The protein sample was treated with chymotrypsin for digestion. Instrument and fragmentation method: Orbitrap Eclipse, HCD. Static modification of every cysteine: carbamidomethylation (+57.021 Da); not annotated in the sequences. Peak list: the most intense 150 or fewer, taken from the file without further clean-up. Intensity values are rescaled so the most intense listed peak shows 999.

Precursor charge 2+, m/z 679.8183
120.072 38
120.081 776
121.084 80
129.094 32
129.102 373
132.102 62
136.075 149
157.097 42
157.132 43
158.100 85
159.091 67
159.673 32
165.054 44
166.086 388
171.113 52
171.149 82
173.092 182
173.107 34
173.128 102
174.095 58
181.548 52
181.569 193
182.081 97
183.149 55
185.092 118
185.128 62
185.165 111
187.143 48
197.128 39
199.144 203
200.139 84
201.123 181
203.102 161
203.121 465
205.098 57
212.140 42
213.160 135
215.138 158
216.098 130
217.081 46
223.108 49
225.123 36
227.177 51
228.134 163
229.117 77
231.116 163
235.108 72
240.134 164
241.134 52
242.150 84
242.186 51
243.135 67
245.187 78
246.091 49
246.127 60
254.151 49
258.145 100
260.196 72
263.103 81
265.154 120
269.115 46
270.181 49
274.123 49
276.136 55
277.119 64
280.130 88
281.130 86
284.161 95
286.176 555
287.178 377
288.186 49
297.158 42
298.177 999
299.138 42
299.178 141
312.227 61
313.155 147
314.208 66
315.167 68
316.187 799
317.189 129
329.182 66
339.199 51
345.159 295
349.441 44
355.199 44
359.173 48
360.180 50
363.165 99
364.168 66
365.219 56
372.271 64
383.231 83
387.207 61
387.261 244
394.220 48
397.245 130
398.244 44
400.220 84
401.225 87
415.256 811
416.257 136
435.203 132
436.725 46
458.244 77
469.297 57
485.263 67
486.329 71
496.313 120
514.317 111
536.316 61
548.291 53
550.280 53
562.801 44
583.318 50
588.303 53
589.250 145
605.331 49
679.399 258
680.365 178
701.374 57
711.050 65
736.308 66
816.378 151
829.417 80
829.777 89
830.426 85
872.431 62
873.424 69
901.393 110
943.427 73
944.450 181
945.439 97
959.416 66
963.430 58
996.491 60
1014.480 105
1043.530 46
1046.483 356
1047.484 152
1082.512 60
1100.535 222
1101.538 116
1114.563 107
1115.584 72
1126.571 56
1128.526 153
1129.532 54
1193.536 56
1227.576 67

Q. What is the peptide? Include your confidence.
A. MVNIKEDTDFF
Confidence: 0.99
Other candidates: none

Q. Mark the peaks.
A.
120.081  immonium F
121.084  immonium F 13C
166.086  y1
203.121  a2
231.116  b2
313.155  y2
345.159  b3
458.244  b4
901.393  y7
1014.480  y8
1046.483  b9
1047.484  b9 13C
1128.526  y9
1129.532  y9 13C

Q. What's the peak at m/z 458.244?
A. The peak at m/z 458.244 is b4: the first 4 residues (MVNI), charge 1+.

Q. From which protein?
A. Complex I intermediate-associated protein 30, mitochondrial (NDUFAF1, Q9Y375), residues 220 to 230.